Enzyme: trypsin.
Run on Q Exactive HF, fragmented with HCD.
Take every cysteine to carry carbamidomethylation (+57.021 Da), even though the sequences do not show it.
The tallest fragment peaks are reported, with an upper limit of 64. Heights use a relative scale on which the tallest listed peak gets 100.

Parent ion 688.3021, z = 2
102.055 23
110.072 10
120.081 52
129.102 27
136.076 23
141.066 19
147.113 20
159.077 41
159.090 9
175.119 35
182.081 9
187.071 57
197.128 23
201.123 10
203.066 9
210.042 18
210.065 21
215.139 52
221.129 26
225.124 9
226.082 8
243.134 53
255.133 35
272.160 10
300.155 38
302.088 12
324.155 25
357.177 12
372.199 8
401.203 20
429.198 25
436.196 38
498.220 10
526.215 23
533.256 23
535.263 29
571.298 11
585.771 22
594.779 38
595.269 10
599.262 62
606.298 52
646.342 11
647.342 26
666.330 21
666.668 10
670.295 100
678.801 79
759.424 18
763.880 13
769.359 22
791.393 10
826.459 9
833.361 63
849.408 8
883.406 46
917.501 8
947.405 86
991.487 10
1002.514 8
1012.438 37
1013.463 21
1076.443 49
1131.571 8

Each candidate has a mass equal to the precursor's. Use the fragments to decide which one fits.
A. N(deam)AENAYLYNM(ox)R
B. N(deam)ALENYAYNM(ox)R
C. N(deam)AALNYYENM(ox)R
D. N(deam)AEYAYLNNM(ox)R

Answer: B, N(deam)ALENYAYNM(ox)R.

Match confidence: high
Peak identities:
| m/z | ion |
|---|---|
| 175.119 | y1 |
| 436.196 | y3 |
| 599.262 | y4 |
| 670.295 | y5 |
| 833.361 | y6 |
| 947.405 | y7 |
| 1076.443 | y8 |
| 595.269 | y9²⁺ |
| 187.071 | b2 |
| 300.155 | b3 |
| 429.198 | b4 |
| 372.199 | y3-CH4SO |
| 535.263 | y4-CH4SO |
| 606.298 | y5-CH4SO |
| 769.359 | y6-CH4SO |
| 883.406 | y7-CH4SO |
| 526.215 | b5-NH3 |
| 159.077 | a2 |
| 272.160 | a3 |
| 401.203 | a4 |
| 357.177 | LEN internal |
| 102.055 | imm E |
| 136.076 | imm Y |